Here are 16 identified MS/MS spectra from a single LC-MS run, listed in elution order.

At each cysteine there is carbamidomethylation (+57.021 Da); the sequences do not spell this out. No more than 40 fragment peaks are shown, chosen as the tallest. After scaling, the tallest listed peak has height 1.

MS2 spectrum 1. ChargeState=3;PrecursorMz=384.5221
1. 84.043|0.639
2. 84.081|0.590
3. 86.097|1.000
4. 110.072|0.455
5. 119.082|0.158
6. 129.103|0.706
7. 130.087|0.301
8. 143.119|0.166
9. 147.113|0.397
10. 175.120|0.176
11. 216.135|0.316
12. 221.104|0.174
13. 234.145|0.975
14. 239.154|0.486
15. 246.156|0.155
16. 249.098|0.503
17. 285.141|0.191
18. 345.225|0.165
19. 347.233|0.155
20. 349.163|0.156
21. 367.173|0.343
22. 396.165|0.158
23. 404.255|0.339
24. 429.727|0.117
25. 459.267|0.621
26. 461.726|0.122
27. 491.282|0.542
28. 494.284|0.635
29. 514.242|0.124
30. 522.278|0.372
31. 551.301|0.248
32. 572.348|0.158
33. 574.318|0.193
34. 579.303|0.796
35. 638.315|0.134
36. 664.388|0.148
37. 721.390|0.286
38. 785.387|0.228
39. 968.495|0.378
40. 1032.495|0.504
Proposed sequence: TQHFM(ox)SGISK
Estimated probability: 99%
Not ruled out: none
Molecular formula: C49H78N14O16S
Precursor error: +0.3 ppm
Bonds covered: 8 of 9
Fragment annotation: 84.043 is imm Q-NH3; 84.081 is imm K-NH3; 86.097 is imm L/I; 110.072 is imm H; 129.103 is y1-H2O; 130.087 is y1-NH3; 147.113 is y1; 216.135 is y2-H2O; 234.145 is y2; 347.233 is y3; 349.163 is b3-H2O; 367.173 is b3; 404.255 is y4; 429.727 is y8-CH4SO++; 461.726 is y8++; 491.282 is y5; 514.242 is b4; 574.318 is y6-CH4SO; 638.315 is y6; 721.390 is y7-CH4SO; 785.387 is y7; 1032.495 is y9-H2O
Likely interfering peptide: LRDHGLNVAR/3 at m/z 384.22, with 175.120 is y1; 246.156 is y2; 345.225 is y3; 459.267 is y4; 522.278 is b4; 572.348 is y5; 579.303 is b5

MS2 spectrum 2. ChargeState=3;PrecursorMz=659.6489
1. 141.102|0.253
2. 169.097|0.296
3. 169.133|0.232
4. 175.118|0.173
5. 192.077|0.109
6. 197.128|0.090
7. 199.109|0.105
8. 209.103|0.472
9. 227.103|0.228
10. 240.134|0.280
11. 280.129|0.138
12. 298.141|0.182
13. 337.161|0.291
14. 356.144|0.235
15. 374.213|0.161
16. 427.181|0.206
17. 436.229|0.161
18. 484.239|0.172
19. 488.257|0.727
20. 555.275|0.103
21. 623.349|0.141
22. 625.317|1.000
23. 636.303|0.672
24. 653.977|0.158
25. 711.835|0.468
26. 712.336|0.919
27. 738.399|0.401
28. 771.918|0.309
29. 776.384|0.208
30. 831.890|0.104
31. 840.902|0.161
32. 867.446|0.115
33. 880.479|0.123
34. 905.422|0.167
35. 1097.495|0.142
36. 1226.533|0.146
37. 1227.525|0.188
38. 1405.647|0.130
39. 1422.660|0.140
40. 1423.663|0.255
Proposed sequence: APEEKPVEDDELHNAQR
Estimated probability: 99%
Not ruled out: none
Molecular formula: C82H129N25O32
Precursor error: +0.7 ppm
Bonds covered: 12 of 16
Fragment annotation: 141.102 is a2; 169.097 is b2; 169.133 is int PV-CO; 175.118 is y1; 197.128 is int PV; 199.109 is int PE-CO; 227.103 is int PE; 280.129 is b3-H2O; 298.141 is b3; 356.144 is int PEE; 374.213 is y3; 427.181 is b4; 436.229 is int LHNA; 484.239 is int PEEK; 488.257 is y4; 555.275 is b5; 625.317 is y5; 653.977 is p-NH3+++; 711.835 is y12++; 738.399 is y6; 831.890 is y14-NH3++; 867.446 is y7; 1097.495 is y9; 1226.533 is y10; 1405.647 is y12-NH3; 1422.660 is y12

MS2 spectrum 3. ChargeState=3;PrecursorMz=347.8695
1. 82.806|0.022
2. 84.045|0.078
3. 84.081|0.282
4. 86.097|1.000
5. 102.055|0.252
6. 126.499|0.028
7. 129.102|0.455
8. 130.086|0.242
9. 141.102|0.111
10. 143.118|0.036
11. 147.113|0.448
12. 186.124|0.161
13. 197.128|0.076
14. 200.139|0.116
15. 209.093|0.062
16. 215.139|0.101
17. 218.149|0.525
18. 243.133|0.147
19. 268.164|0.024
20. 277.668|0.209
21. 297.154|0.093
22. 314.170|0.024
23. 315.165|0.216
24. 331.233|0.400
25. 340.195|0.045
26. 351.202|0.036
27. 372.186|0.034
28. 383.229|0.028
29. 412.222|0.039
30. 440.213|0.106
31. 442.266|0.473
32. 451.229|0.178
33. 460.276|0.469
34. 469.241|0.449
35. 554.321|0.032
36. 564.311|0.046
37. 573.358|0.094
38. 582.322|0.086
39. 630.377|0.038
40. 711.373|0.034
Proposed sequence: GKEPGLELAK
Estimated probability: 99%
Not ruled out: none
Molecular formula: C46H80N12O15
Precursor error: +0.1 ppm
Bonds covered: 8 of 9
Fragment annotation: 84.045 is imm E-H2O; 84.081 is imm K-NH3; 86.097 is imm L/I; 102.055 is imm E; 129.102 is y1-H2O; 130.086 is y1-NH3; 147.113 is y1; 186.124 is b2; 200.139 is y2-H2O; 215.139 is int LE-CO; 218.149 is y2; 243.133 is int LE; 268.164 is int PGL; 297.154 is b3-H2O; 314.170 is int ELA; 315.165 is b3; 331.233 is y3; 412.222 is b4; 442.266 is y4-H2O; 451.229 is b5-H2O; 460.276 is y4; 469.241 is b5; 564.311 is b6-H2O; 573.358 is y5; 582.322 is b6; 630.377 is y6; 711.373 is b7

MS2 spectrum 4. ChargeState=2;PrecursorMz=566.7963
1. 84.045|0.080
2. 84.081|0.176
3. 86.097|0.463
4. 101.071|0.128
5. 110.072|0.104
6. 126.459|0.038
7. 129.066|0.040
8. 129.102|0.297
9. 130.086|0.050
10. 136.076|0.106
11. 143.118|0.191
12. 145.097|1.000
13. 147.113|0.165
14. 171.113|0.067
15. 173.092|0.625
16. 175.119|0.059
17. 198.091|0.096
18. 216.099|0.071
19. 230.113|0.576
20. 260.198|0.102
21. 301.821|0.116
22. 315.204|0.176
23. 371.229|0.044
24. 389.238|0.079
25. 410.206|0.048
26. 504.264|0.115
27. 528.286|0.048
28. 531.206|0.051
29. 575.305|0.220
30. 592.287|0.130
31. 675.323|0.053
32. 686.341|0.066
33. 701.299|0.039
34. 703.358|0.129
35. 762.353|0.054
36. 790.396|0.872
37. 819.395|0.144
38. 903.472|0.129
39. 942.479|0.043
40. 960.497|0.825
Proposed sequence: TAGLSQADEIK
Estimated probability: 99%
Not ruled out: none
Molecular formula: C47H81N13O19
Precursor error: +0.8 ppm
Bonds covered: 9 of 10
Fragment annotation: 84.045 is imm E-H2O; 84.081 is imm K-NH3; 86.097 is imm L/I; 101.071 is imm Q; 129.066 is int AG; 129.102 is y1-H2O; 130.086 is y1-NH3; 143.118 is int GL-CO; 145.097 is a2; 147.113 is y1; 171.113 is int GL; 173.092 is b2; 216.099 is int SQ; 230.113 is b3; 260.198 is y2; 371.229 is y3-H2O; 389.238 is y3; 504.264 is y4; 575.305 is y5; 686.341 is y6-NH3; 703.358 is y6; 790.396 is y7; 903.472 is y8; 942.479 is y9-H2O; 960.497 is y9

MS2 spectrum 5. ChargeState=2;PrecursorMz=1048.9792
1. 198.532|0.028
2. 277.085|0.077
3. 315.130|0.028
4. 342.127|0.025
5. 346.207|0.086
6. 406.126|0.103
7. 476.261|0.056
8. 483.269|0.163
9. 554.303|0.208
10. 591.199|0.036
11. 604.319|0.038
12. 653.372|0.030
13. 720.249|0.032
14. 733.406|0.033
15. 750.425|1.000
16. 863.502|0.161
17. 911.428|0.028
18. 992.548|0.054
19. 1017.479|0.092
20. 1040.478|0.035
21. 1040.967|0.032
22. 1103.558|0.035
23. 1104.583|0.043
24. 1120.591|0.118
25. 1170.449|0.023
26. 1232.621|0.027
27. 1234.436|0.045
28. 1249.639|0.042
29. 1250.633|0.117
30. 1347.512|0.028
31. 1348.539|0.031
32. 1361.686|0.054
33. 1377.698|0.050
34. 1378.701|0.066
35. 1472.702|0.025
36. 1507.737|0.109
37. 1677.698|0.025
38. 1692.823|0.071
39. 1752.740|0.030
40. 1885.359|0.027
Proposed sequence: M(ox)EEGQEQEQEIPVAHAQK
Estimated probability: 99%
Not ruled out: none
Molecular formula: C86H137N25O34S
Precursor error: -2.0 ppm
Bonds covered: 13 of 17
Fragment annotation: 277.085 is b2; 315.130 is int EGQ; 342.127 is b3-CH4SO; 346.207 is y3; 406.126 is b3; 476.261 is int PVAHA; 483.269 is y4; 554.303 is y5; 591.199 is b5; 604.319 is int PVAHAQ; 653.372 is y6; 720.249 is b6; 733.406 is y7-NH3; 750.425 is y7; 863.502 is y8; 992.548 is y9; 1040.478 is p-NH3++; 1120.591 is y10; 1170.449 is b10-CH4SO; 1232.621 is y11-NH3; 1234.436 is b10; 1249.639 is y11; 1347.512 is b11; 1377.698 is y12; 1378.701 is y12 iso1

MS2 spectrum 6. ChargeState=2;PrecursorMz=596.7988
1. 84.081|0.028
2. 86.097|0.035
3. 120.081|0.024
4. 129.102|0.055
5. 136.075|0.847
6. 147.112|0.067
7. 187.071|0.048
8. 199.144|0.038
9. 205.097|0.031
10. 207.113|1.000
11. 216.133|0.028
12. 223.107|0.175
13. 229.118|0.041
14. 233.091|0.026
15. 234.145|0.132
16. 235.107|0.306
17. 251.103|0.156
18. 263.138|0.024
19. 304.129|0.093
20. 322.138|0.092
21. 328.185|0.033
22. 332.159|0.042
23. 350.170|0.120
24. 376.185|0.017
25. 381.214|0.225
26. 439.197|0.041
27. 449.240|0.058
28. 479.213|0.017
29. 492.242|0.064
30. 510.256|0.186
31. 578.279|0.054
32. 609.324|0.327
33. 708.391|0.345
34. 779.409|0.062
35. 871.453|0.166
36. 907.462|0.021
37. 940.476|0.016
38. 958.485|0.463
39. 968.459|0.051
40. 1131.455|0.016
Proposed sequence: AYSYVVEFSK
Estimated probability: 99%
Not ruled out: none
Molecular formula: C57H81N11O17
Precursor error: +1.6 ppm
Bonds covered: 8 of 9
Fragment annotation: 84.081 is imm K-NH3; 120.081 is imm F; 129.102 is y1-H2O; 136.075 is imm Y; 147.112 is y1; 199.144 is int VV; 207.113 is a2; 216.133 is y2-H2O; 223.107 is int YS-CO; 229.118 is int VE; 233.091 is int YS-H2O; 234.145 is y2; 235.107 is b2; 251.103 is int YS; 263.138 is int YV; 304.129 is b3-H2O; 322.138 is b3; 328.185 is int VVE; 332.159 is int SYV-H2O; 350.170 is int SYV; 376.185 is int VEF; 381.214 is y3; 449.240 is int SYVV; 492.242 is y4-H2O; 510.256 is y4; 609.324 is y5; 708.391 is y6; 871.453 is y7; 940.476 is y8-H2O; 958.485 is y8

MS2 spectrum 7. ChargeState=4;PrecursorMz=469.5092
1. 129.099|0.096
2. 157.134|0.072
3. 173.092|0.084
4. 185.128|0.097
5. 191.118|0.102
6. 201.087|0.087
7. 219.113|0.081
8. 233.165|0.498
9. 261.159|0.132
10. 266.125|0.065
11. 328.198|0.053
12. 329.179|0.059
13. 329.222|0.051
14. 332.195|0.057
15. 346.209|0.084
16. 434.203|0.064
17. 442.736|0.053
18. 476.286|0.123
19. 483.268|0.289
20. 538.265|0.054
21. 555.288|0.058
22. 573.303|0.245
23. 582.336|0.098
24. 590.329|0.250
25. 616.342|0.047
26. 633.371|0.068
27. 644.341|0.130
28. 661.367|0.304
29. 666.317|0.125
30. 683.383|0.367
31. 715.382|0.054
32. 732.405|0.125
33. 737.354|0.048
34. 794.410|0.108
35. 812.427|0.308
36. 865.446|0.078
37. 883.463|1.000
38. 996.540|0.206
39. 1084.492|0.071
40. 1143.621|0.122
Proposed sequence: KVTFNAAFIAETVHQAK
Estimated probability: 99%
Not ruled out: none
Molecular formula: C86H135N23O24
Precursor error: +1.4 ppm
Bonds covered: 12 of 16
Fragment annotation: 157.134 is int IA-CO; 173.092 is int AE-CO; 185.128 is int IA; 191.118 is int AF-CO; 201.087 is int AE; 219.113 is int AF; 233.165 is int FI-CO; 261.159 is int FI; 266.125 is int HQ; 328.198 is y3-H2O; 329.179 is y3-NH3; 329.222 is b3; 332.195 is int AFI; 346.209 is y3; 434.203 is int TFNA; 476.286 is b4; 483.268 is y4; 573.303 is b5-NH3; 582.336 is y5; 590.329 is b5; 633.371 is a6; 644.341 is b6-NH3; 661.367 is b6; 683.383 is y6; 715.382 is b7-NH3; 732.405 is b7; 794.410 is y7-H2O; 812.427 is y7; 865.446 is y8-H2O; 883.463 is y8; 996.540 is y9; 1143.621 is y10

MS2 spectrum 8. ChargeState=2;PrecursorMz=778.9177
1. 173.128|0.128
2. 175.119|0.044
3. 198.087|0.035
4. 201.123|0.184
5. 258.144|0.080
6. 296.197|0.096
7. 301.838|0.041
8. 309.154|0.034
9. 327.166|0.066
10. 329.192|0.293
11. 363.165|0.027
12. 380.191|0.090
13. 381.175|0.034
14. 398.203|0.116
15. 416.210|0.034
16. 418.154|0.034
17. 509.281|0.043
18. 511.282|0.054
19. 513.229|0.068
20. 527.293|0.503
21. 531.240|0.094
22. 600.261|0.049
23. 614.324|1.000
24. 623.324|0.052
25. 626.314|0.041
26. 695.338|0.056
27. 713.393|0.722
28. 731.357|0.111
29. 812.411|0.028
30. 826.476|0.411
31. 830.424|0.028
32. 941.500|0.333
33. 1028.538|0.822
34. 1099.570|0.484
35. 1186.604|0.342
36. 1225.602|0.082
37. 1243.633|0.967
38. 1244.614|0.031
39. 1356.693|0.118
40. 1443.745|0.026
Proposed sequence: LSIGSASDIVSPTPGR
Estimated probability: 99%
Not ruled out: none
Molecular formula: C66H113N19O24
Precursor error: +0.2 ppm
Bonds covered: 13 of 15
Fragment annotation: 173.128 is a2; 175.119 is y1; 201.123 is b2; 258.144 is int SIG; 296.197 is b3-H2O; 329.192 is y3; 509.281 is y5-H2O; 511.282 is b6-H2O; 527.293 is y5; 614.324 is y6; 713.393 is y7; 731.357 is b8; 826.476 is y8; 941.500 is y9; 1028.538 is y10; 1099.570 is y11; 1186.604 is y12; 1243.633 is y13; 1443.745 is y15

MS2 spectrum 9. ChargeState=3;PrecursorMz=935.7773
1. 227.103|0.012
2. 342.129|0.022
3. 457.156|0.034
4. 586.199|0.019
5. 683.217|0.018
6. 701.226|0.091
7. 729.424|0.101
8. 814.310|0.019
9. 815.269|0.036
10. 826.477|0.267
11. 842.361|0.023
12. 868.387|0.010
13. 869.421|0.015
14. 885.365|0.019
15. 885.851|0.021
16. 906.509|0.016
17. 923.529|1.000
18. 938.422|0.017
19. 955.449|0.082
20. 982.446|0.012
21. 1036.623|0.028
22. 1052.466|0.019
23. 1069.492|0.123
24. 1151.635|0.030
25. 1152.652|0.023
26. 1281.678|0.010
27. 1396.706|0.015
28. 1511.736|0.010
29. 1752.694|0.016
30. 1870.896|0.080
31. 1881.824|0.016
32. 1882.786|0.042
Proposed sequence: SPDDNKNAINPEDDEDLPPPTAALTR
Estimated probability: 90%
Not ruled out: none
Molecular formula: C117H185N33O47
Precursor error: +0.0 ppm
Bonds covered: 8 of 25
Fragment annotation: 227.103 is int PE; 342.129 is int PED; 457.156 is int PEDD; 586.199 is int PEDDE; 701.226 is int PEDDED; 729.424 is y7; 826.477 is y8; 842.361 is b8; 885.365 is b16++; 906.509 is y9-NH3; 923.529 is y9; 938.422 is b9-NH3; 955.449 is b9; 1036.623 is y10; 1052.466 is b10-NH3; 1069.492 is b10; 1151.635 is y11; 1752.694 is b16-NH3; 1882.786 is b17

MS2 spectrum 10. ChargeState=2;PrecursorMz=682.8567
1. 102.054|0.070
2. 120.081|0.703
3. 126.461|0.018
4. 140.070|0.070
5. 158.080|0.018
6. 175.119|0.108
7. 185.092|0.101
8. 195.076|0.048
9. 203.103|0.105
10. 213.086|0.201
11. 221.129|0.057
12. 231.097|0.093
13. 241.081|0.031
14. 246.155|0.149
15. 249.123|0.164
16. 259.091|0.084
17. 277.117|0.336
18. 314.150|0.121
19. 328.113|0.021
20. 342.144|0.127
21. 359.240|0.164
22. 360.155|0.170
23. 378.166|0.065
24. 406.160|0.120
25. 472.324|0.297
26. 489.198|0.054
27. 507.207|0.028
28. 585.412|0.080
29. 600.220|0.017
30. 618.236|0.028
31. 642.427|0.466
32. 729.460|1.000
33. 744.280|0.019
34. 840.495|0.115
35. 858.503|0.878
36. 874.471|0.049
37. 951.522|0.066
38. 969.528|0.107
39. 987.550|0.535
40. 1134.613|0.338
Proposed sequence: ETFEESGILLAR
Estimated probability: 99%
Not ruled out: none
Molecular formula: C60H97N15O21
Precursor error: +0.4 ppm
Bonds covered: 10 of 11
Fragment annotation: 102.054 is a1; 120.081 is imm F; 175.119 is y1; 203.103 is a2; 213.086 is b2-H2O; 221.129 is int TF-CO; 231.097 is b2; 241.081 is int EE-H2O; 246.155 is y2; 249.123 is int TF; 259.091 is int EE; 277.117 is int FE; 359.240 is y3; 360.155 is b3-H2O; 378.166 is b3; 406.160 is int FEE; 472.324 is y4; 489.198 is b4-H2O; 507.207 is b4; 585.412 is y5; 618.236 is b5-H2O; 642.427 is y6; 729.460 is y7; 840.495 is y8-H2O; 858.503 is y8; 969.528 is y9-H2O; 987.550 is y9; 1134.613 is y10

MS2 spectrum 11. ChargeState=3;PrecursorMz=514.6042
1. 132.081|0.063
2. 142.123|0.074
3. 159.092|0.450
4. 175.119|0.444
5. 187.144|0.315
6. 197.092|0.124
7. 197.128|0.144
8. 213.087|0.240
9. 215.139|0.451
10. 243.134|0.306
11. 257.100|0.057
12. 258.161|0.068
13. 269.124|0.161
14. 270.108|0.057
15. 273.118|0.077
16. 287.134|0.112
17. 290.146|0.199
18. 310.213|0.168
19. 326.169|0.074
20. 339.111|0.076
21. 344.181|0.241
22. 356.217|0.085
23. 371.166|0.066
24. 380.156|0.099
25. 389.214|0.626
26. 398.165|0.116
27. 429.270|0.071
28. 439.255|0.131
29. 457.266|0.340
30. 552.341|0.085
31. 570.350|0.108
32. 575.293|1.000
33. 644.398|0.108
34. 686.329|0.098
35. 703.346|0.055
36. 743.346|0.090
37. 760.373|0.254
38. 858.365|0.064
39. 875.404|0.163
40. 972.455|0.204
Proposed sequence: ITLELPDGQWVDR
Estimated probability: 99%
Not ruled out: none
Molecular formula: C69H108N18O22
Precursor error: +1.4 ppm
Bonds covered: 10 of 12
Fragment annotation: 159.092 is imm W; 175.119 is y1; 187.144 is a2; 197.128 is b2-H2O; 213.087 is int PD; 215.139 is b2; 243.134 is int LE; 270.108 is int PDG; 273.118 is y2-NH3; 290.146 is y2; 310.213 is b3-H2O; 326.169 is int LPD; 344.181 is int TLE; 356.217 is int LEL; 389.214 is y3; 398.165 is int PDGQ; 429.270 is a4; 439.255 is b4-H2O; 457.266 is b4; 552.341 is b5-H2O; 570.350 is b5; 575.293 is y4; 686.329 is y5-NH3; 703.346 is y5; 743.346 is y6-NH3; 760.373 is y6; 875.404 is y7; 972.455 is y8

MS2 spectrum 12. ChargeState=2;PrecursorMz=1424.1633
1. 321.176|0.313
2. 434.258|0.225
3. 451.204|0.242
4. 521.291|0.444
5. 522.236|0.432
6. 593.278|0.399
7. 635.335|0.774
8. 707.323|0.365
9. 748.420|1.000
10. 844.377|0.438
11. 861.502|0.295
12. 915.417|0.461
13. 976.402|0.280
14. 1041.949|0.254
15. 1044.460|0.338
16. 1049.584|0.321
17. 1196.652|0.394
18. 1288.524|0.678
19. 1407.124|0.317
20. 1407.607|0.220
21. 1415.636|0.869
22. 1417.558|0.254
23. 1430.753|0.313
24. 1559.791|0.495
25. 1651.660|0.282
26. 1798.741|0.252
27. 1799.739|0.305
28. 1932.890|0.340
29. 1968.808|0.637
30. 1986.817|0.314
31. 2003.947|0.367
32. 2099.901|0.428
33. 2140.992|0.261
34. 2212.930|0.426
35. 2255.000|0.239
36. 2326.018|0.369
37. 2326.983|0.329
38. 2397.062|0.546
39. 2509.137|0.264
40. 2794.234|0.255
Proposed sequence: GAANHAANHAEEDESFFSTILNSLSSK
Estimated probability: 99%
Not ruled out: none
Molecular formula: C121H183N35O45
Precursor error: +0.5 ppm
Bonds covered: 17 of 26
Fragment annotation: 321.176 is y3; 434.258 is y4; 451.204 is b5; 521.291 is y5; 522.236 is b6; 593.278 is b7; 635.335 is y6; 707.323 is b8; 748.420 is y7; 844.377 is b9; 861.502 is y8; 915.417 is b10; 1041.949 is b20-NH3++; 1044.460 is b11; 1049.584 is y10; 1196.652 is y11; 1288.524 is b13; 1415.636 is p-NH3++; 1417.558 is b14; 1430.753 is y13; 1559.791 is y14; 1651.660 is b16; 1798.741 is b17; 1799.739 is b17 iso1; 1932.890 is y17; 1968.808 is b19-H2O; 1986.817 is b19; 2003.947 is y18; 2099.901 is b20; 2140.992 is y19; 2397.062 is b23-NH3; 2509.137 is b24-H2O

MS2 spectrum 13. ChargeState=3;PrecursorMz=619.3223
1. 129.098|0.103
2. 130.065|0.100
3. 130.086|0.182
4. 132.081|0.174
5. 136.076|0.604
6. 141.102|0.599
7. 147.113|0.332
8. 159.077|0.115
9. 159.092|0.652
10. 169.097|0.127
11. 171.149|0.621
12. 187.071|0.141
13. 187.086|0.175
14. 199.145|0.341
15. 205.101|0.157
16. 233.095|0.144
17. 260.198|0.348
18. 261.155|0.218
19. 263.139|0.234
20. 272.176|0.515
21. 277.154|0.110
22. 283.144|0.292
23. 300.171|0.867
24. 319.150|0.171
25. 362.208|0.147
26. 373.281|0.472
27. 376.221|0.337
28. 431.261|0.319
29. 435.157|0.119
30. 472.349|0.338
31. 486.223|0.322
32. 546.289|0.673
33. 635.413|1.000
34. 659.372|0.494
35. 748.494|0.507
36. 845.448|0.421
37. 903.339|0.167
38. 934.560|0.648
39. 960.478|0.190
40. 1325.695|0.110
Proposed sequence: LWMTSDSTGEIYVLLK
Estimated probability: 99%
Not ruled out: none
Molecular formula: C85H134N18O26S
Precursor error: +0.7 ppm
Bonds covered: 8 of 15
Fragment annotation: 130.086 is y1-NH3; 136.076 is imm Y; 147.113 is y1; 159.077 is int TG; 159.092 is imm W; 187.071 is int GE; 205.101 is int MT-CO; 233.095 is int MT; 260.198 is y2; 263.139 is int YV; 272.176 is a2; 277.154 is int IY; 300.171 is b2; 373.281 is y3; 376.221 is int IYV; 435.157 is int MTSD; 472.349 is y4; 635.413 is y5; 748.494 is y6; 934.560 is y8

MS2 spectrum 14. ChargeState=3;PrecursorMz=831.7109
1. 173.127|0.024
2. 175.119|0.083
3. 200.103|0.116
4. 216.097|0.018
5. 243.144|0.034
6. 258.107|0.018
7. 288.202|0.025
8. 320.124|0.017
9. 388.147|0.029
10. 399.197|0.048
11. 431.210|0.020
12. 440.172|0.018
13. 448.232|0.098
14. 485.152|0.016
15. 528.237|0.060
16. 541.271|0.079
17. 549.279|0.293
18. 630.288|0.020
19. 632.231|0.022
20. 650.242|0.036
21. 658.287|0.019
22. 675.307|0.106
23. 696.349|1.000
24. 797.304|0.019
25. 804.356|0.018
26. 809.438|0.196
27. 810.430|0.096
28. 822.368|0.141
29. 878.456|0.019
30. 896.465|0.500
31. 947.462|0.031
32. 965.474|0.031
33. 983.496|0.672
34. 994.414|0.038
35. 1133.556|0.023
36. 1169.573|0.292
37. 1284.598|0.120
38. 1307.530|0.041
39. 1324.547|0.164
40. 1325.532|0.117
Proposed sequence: AGAAQEFFGDNTDWSSIFTCLR
Estimated probability: 99%
Not ruled out: none
Molecular formula: C110H157N29O36S
Precursor error: +1.7 ppm
Bonds covered: 16 of 21
Fragment annotation: 175.119 is y1; 200.103 is b3; 216.097 is int NT; 258.107 is int QE; 288.202 is y2; 320.124 is int FGD; 388.147 is int GDNT; 399.197 is b5; 431.210 is y3-NH3; 448.232 is y3; 528.237 is b6; 549.279 is y4; 658.287 is b7-NH3; 675.307 is b7; 696.349 is y5; 804.356 is b8-H2O; 809.438 is y6; 822.368 is b8; 878.456 is y7-H2O; 896.465 is y7; 965.474 is y8-H2O; 983.496 is y8; 994.414 is b10; 1169.573 is y9; 1284.598 is y10; 1324.547 is b13

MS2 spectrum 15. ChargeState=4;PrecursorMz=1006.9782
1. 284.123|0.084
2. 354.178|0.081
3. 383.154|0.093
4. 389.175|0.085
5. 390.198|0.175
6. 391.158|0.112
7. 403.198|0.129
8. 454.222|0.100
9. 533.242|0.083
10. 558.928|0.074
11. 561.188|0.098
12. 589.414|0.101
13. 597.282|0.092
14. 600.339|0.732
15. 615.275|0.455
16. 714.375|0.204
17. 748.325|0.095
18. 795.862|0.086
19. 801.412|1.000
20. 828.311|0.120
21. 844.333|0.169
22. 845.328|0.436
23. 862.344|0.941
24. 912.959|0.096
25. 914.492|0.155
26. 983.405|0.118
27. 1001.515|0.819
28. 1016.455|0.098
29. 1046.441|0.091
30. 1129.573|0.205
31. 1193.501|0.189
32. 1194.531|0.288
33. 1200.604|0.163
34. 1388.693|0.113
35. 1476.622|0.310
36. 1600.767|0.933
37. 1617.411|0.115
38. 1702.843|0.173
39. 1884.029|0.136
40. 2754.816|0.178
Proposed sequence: TQGSSNTGEPSFAETIMSALNTVTPDSTAQSISNPLENK
Estimated probability: 90%
Not ruled out: none
Molecular formula: C167H270N46O67S
Precursor error: -0.5 ppm
Bonds covered: 13 of 38
Fragment annotation: 284.123 is int GEP; 390.198 is y3; 403.198 is int PSFA; 600.339 is y5; 714.375 is y6; 801.412 is y7; 844.333 is b9-H2O; 845.328 is b9-NH3; 862.344 is b9; 914.492 is y8; 1001.515 is y9; 1046.441 is b11; 1129.573 is y10; 1193.501 is b12; 1200.604 is y11; 1388.693 is y13; 1476.622 is b15-H2O; 1600.767 is y15

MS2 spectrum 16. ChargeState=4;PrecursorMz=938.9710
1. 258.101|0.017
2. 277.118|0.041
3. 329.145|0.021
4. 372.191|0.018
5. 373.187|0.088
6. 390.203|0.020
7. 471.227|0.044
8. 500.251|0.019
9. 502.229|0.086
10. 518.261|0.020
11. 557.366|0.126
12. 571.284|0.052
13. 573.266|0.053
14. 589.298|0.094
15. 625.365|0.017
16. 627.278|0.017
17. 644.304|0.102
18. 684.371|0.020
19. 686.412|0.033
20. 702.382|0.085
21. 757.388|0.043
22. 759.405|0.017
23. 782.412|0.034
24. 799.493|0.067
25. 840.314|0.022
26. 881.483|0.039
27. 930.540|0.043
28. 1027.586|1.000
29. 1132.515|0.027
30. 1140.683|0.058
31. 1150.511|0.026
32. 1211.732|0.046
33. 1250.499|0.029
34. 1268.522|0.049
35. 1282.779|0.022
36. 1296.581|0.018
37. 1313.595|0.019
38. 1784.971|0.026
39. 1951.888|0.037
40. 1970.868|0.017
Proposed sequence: EFIQAIGSCGSYLDGGTNVPFQEAAIPMLEPTLVK
Estimated probability: 90%
Not ruled out: none
Molecular formula: C168H262N40O53S2
Precursor error: +1.9 ppm
Bonds covered: 13 of 34
Fragment annotation: 277.118 is b2; 329.145 is int QEA; 372.191 is b3-H2O; 373.187 is int PFQ; 390.203 is b3; 471.227 is int PMLE; 500.251 is b4-H2O; 502.229 is int PFQE; 518.261 is b4; 557.366 is y5; 571.284 is b5-H2O; 573.266 is int PFQEA; 589.298 is b5; 644.304 is int PFQEAA; 684.371 is b6-H2O; 686.412 is y6; 702.382 is b6; 759.405 is b7; 799.493 is y7; 930.540 is y8; 1027.586 is y9; 1132.515 is b11-H2O; 1150.511 is b11; 1313.595 is b12; 1951.888 is b19-H2O

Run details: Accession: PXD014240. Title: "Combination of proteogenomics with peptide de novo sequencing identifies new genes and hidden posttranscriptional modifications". Organism(s): Sordaria macrospora. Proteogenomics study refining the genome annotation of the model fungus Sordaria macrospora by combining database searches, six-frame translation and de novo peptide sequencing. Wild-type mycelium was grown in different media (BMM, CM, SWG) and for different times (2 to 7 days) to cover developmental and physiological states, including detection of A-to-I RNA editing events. Sample details: strain: R19027 (wild type); genotype: wild type; genome: PRJNA391581; material: mycelium; time: 7 days; medium: BMM liquid medium; method: trypsin digestion, pH 8. The protein sample was treated with trypsin for digestion.